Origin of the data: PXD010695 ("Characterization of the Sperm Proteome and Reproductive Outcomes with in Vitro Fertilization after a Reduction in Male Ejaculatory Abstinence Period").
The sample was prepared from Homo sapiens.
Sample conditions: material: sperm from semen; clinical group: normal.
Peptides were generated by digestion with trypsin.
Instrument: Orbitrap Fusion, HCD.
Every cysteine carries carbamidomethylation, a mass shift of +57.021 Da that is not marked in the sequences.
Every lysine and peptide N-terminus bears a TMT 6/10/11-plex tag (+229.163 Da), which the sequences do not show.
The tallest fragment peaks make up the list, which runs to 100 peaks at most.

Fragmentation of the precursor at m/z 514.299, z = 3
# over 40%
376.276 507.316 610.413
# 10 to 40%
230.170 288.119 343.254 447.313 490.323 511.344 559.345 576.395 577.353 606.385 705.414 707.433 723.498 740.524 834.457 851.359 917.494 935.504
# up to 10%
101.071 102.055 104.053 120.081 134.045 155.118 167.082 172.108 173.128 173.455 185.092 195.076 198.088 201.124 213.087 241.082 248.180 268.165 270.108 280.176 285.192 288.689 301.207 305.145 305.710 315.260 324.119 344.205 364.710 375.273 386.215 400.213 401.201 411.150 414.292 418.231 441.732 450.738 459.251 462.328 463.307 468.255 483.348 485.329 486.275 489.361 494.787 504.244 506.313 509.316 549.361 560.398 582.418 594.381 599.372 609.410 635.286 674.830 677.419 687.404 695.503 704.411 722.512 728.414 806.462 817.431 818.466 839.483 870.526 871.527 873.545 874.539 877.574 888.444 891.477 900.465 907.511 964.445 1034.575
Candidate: LFSQETVMK
Match confidence: 0.99
PTMs: only the fixed ones | Formula: C64[13C]8H119N13[15N]2O19S | Calculated monoisotopic mass: 1539.8736 Da | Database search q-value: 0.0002 | Protein: Adipocyte plasma membrane-associated protein (APMAP, Q9HDC9) | Residues: 348-356
Assigned peaks: [(507.316, "y2"), (376.276, "y1"), (705.414, "b4"), (606.385, "y3"), (834.457, "b5"), (490.323, "b2"), (577.353, "b3"), (917.494, "b6-H2O"), (707.433, "y4"), (230.170, "whole tag"), (935.504, "b6"), (343.254, "b1"), (559.345, "b3-H2O"), (173.128, "internal TV-CO"), (102.055, "immonium E"), (120.081, "immonium F"), (677.419, "a4"), (806.462, "a5"), (687.404, "b4-H2O"), (101.071, "immonium Q"), (104.053, "immonium M"), (201.124, "internal TV"), (315.260, "a1"), (817.431, "b5-NH3"), (462.328, "a2"), (907.511, "a6"), (818.466, "y5-H2O"), (1034.575, "b7"), (549.361, "a3")]